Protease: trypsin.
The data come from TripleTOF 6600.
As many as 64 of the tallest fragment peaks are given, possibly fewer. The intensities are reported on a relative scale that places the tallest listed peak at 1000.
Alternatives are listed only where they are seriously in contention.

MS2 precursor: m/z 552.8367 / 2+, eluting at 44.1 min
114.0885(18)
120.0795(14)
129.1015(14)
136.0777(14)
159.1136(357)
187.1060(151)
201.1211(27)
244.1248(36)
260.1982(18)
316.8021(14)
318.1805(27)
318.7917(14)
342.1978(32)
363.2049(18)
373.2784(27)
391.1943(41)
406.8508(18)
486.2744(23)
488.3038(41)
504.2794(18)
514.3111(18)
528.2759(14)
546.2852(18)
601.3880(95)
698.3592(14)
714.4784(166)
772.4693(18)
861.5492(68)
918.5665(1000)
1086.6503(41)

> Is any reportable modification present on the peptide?
The answer is no.

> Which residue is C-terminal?
Lysine, i.e. K.

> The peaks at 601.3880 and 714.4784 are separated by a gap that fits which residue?
The distance between the peaks is 113.0904, which fits the residue mass of leucine or isoleucine (L/I), 113.0841.

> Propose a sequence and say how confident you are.
#1 SVGFILDLLK (near certain)

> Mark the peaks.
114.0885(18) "unassigned"
120.0795(14) "Imm-F"
129.1015(14) "y1-H2O"
136.0777(14) "unassigned"
159.1136(357) "a2"
187.1060(151) "b2"
201.1211(27) "unassigned"
244.1248(36) "b3"
260.1982(18) "y2"
316.8021(14) "unassigned"
318.1805(27) "int. GFI"
318.7917(14) "unassigned"
342.1978(32) "int. ILD"
363.2049(18) "unassigned"
373.2784(27) "y3"
391.1943(41) "b4"
406.8508(18) "unassigned"
486.2744(23) "b5-H2O"
488.3038(41) "y4"
504.2794(18) "b5"
514.3111(18) "unassigned"
528.2759(14) "unassigned"
546.2852(18) "unassigned"
601.3880(95) "y5"
698.3592(14) "unassigned"
714.4784(166) "y6"
772.4693(18) "unassigned"
861.5492(68) "y7"
918.5665(1000) "y8"
1086.6503(41) "unassigned"

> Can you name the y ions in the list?
y2, y3, y4, y5, y6, y7 and y8.